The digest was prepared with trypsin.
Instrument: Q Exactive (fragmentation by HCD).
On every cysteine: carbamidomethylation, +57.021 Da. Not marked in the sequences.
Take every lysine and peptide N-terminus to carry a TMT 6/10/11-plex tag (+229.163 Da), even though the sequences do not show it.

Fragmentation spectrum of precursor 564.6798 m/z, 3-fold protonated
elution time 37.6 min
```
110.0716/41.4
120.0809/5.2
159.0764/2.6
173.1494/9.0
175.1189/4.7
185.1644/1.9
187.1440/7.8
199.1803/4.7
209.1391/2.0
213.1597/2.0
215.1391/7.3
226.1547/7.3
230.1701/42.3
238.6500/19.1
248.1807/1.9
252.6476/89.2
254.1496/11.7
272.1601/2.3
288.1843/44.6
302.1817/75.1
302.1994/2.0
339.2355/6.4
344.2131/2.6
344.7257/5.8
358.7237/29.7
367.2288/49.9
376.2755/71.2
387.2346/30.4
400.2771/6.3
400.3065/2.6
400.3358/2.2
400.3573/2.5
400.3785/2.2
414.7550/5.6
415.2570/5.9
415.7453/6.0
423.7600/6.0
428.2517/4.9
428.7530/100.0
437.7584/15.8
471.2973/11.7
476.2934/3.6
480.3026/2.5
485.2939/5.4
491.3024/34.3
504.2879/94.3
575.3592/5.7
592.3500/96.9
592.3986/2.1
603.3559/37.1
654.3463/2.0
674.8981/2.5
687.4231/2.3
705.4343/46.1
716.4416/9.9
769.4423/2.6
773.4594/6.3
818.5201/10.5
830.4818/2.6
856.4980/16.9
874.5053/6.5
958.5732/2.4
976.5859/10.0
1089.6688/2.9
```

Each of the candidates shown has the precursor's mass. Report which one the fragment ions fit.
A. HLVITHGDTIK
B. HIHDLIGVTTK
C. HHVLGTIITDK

C fits best. How many b and y ions match? 3 for A, 3 for B and 18 for C.

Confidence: 99%
Assigned peaks:
y1	376.2755
y2	491.3024
y3	592.3500
y4	705.4343
y5	818.5201
y7	976.5859
y8	1089.6688
b1	367.2288
b2	504.2879
b2++	252.6476
b3	603.3559
b3++	302.1817
b4	716.4416
b4++	358.7237
b5	773.4594
b5++	387.2346
b6	874.5053
b6++	437.7584
y4-H2O	687.4231
y4-H2O++	344.2131
y7-H2O	958.5732
b6-H2O	856.4980
b6-H2O++	428.7530
b7-H2O++	485.2939
a1	339.2355
a2	476.2934
a3	575.3592
int. GT	159.0764
int. VL-CO	185.1644
int. TI-CO	187.1440
int. VL	213.1597
int. TI	215.1391
int. LGT-H2O	254.1496
int. LGT	272.1601
H immonium	110.0716
intact tag	230.1701